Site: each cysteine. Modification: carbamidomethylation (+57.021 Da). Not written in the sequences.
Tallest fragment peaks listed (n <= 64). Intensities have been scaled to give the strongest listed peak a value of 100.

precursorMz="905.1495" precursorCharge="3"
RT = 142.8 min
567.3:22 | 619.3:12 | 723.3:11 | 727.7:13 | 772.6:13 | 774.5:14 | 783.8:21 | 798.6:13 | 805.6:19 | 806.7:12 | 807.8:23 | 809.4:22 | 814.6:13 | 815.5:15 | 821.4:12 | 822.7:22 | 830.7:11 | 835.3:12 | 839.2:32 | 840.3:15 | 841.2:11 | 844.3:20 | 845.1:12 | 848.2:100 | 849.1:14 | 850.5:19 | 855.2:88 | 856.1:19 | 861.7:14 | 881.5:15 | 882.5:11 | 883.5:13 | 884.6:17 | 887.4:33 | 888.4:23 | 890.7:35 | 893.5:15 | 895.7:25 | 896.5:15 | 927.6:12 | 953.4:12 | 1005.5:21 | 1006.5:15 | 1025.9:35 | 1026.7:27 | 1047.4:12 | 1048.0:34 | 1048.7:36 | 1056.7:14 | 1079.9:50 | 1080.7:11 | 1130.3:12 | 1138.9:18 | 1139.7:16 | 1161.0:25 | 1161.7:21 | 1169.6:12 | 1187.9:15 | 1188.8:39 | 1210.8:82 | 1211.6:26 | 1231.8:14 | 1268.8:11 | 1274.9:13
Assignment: RSKN(deam)ITILELPDEVVVPPGVTN(deam)SSF
Chance of being right: 0.75
Close rivals: none of these (prob. 0.25)
Assignments: b(14)++ = 805.6; y(8) = 809.4; b(7) = 814.6; b(15)++ = 855.2; b(8) = 927.6; y(10) = 1005.5; y(10) iso1 = 1006.5; b(9) = 1056.7; b(20)++ = 1079.9; b(21)++ = 1130.3; b(10) = 1169.6; b(22)++ = 1187.9; b(24)++ = 1274.9

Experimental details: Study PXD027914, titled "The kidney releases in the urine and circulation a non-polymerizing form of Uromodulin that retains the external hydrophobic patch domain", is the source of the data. The biological material was derived from Homo sapiens. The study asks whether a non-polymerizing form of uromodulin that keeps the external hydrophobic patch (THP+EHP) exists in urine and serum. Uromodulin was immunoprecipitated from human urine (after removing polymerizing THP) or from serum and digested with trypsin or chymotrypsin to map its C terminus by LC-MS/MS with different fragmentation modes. Conditions of this sample: method: Orbitrap Fusion Lumos, chymotrypsin digest, CID. Peptides were generated by digestion with chymotrypsin. Fragmentation mode: CID. Fragment masses are of low resolution, good to about 0.5 m/z.